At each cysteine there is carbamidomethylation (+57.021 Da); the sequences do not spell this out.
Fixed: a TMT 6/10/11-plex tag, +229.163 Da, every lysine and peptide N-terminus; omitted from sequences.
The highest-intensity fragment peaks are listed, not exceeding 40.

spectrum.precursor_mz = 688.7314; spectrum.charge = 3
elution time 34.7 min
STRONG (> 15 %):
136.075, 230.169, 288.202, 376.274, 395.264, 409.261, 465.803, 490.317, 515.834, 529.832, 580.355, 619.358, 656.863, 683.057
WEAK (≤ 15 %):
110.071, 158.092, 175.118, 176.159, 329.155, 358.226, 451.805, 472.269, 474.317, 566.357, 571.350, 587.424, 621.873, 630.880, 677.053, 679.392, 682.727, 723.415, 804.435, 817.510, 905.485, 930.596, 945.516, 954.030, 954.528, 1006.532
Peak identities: 230.169 is cleaved tag; 409.261 is b(3)++; 529.832 is b(5)++; 376.274 is y(1); 490.317 is y(2); 683.057 is precursor-NH3+++; 619.358 is y(3); 580.355 is b(6)++; 465.803 is b(4)++; 905.485 is y(6); 571.350 is b(6)-H2O++; 804.435 is y(5); 621.873 is b(7)-H2O++; 1006.532 is y(7); 630.880 is b(7)++; 723.415 is b(9)++; 817.510 is b(3); 930.596 is b(4); 682.727 is precursor-H2O+++; 587.424 is b(1); 679.392 is b(8)-NH3++
Interpretation: KTELQTTNAENK (99%)
Mods: only the fixed ones
Theoretical neutral mass: 2063.1831 Da
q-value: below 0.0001
From protein: Solute carrier family 4 (anion exchanger), member 1, adaptor protein (Slc4a1ap, E9PX68)
Species: Mus musculus
Precursor neutral mass: 2063.172 Da
Residues whose order the peaks leave open: T2-E3, N8-A9

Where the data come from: organism=Mus musculus. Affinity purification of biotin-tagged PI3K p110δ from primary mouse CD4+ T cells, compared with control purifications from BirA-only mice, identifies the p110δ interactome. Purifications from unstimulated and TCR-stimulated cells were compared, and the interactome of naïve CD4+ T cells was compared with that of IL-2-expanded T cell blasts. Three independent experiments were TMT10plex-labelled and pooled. Sample conditions: material: CD4+ T cell blasts; extract: streptavidin affinity purification; mixed: p110δ-AviTag vs control pull-down, unstimulated vs TCR-stimulated. The proteins underwent trypsin digestion. Precursors were fragmented using HCD; instrument: Q Exactive Plus.